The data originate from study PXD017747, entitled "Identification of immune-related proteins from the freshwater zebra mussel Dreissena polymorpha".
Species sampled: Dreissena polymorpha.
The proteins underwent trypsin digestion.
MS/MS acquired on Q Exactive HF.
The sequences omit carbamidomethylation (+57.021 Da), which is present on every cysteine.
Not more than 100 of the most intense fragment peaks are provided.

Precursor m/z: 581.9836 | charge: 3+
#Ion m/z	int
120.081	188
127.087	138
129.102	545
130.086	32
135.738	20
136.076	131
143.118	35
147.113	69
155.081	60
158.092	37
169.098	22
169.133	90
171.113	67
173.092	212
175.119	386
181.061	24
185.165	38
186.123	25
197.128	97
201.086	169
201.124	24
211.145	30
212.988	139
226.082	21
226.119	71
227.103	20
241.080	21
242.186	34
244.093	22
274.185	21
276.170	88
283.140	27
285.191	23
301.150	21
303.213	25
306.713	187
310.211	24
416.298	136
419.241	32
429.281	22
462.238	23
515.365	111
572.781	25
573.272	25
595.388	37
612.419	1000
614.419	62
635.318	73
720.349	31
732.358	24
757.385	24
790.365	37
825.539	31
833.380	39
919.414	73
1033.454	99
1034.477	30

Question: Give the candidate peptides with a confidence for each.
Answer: AEFKADQENVPVLKR
P(correct): 99%
Also possible: none

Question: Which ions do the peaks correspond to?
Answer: imm. F at 120.08, y_1-NH3 at 158.09, internal VP-CO at 169.13, a_2 at 173.09, y_1 at 175.12, internal VP at 197.13, b_2 at 201.09, internal LK at 242.19, internal DQ at 244.09, internal FK at 276.17, y_2 at 303.21, y_5++ at 306.71, internal PVL at 310.21, y_3 at 416.30, y_4 at 515.37, y_5-NH3 at 595.39, y_5 at 612.42, b_7 at 790.37, b_8 at 919.41, b_9 at 1033.45

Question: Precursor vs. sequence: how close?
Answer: Calculation gives m/z 581.9845, hence an error of -1.5 ppm.

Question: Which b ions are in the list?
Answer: b2, b7, b8 and b9.

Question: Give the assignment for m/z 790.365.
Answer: It is b_7 at m/z 790.365: the first 7 residues (AEFKADQ), charge 1+.

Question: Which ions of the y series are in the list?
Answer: y1, y2, y3, y4 and y5.